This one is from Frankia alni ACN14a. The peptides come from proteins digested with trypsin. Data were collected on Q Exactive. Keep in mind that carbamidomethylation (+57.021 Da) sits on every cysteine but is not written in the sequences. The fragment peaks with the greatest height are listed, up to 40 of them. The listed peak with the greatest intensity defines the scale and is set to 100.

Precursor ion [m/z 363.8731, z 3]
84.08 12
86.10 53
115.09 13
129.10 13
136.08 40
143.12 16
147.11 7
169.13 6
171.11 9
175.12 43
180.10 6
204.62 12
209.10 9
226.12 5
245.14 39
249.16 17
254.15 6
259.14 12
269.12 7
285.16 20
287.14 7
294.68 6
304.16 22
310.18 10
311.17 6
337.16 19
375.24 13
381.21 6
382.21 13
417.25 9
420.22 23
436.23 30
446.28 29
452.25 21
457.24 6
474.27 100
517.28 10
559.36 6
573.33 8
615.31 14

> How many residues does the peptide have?
Length: 10 residues.

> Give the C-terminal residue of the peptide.
It is arginine (R).

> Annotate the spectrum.
175.12 (y1), 304.16 (y2), 417.25 (y3), 474.27 (y4), 573.33 (y5), 420.22 (b4), 517.28 (b5), 259.14 (b5 2+), 287.14 (y2-NH3), 457.24 (y4-NH3), 143.12 (int(GL-CO)), 171.11 (int(GL)), 226.12 (int(GAP)), 254.15 (int(PVG)), 84.08 (immonium K-NH3), 86.10 (immonium L/I), 136.08 (immonium Y)

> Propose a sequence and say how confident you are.
YKGAPVGLER
Confidence in the match: 99%
Probably mixed in: AHQVPLATVR/3 at m/z 364.55, with 209.10 (b2), 337.16 (b3), 375.24 (y3), 436.23 (b4), 446.28 (y4), 559.36 (y5)